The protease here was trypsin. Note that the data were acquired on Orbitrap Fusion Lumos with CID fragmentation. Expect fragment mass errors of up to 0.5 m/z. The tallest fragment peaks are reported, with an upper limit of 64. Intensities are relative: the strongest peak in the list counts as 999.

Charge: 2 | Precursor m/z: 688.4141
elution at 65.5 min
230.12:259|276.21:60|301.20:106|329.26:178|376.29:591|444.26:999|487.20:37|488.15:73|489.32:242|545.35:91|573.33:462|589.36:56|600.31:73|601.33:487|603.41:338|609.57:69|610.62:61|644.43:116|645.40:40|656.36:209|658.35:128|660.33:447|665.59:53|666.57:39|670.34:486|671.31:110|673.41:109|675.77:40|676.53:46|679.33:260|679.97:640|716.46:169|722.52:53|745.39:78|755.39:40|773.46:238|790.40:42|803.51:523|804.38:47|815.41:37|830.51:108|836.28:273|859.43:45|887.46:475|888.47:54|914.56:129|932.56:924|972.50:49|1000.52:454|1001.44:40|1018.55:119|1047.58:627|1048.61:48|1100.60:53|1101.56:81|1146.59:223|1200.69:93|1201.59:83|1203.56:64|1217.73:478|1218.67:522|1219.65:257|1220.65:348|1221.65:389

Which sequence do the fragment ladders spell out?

With a charge of 2+, the precursor at m/z 688.4141 amounts to 1374.814 Da as a neutral molecule.

y series, read from the C-terminus, beginning at water plus a proton (19.018):
y1 376.29: +357.27 = K(+229.16)
y2 489.32: +113.03 = L/I
y3 603.41: +114.09 = N
y4 716.46: +113.05 = L/I
y5 803.51: +87.05 = S
y6 932.56: +129.05 = E
y7 1047.58: +115.02 = D
Difference between MH+ and the last y ion: 328.24 = V with the terminal +229.16

b series from the N-terminal end, starting value H+ (1.007):
b1 329.26: +328.25 = V with the terminal +229.16
b2 444.26: +115.00 = D
b3 573.33: +129.07 = E
b4 660.33: +87.00 = S
b5 773.46: +113.13 = L/I
b6 887.46: +114.00 = N
b7 1000.52: +113.06 = L/I
Step from the final b ion to the whole peptide (MH+ - H2O): 357.29 = K(+229.16)

The peptide that matches is [TMT6plex]-VDESLNIK[TMT6plex], with a calculated mass of 1374.812 Da. Caveat: nothing in these steps tells L from I.

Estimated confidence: 0.99
Annotation:
- a1+, 301.20
- b1+, 329.26
- y1+, 376.29
- b2+, 444.26
- y2+, 489.32
- a3+, 545.35
- b3+, 573.33
- y3+, 603.41
- b4+, 660.33
- precursor-H2O++, 679.33
- y4+, 716.46
- a5+, 745.39
- b5-H2O+, 755.39
- b5+, 773.46
- y5+, 803.51
- y5+ isotope, 804.38
- a6+, 859.43
- b6+, 887.46
- b6+ isotope, 888.47
- y6-H2O+, 914.56
- y6+, 932.56
- a7+, 972.50
- b7+, 1000.52
- b7+ isotope, 1001.44
- y7+, 1047.58
- y7+ isotope, 1048.61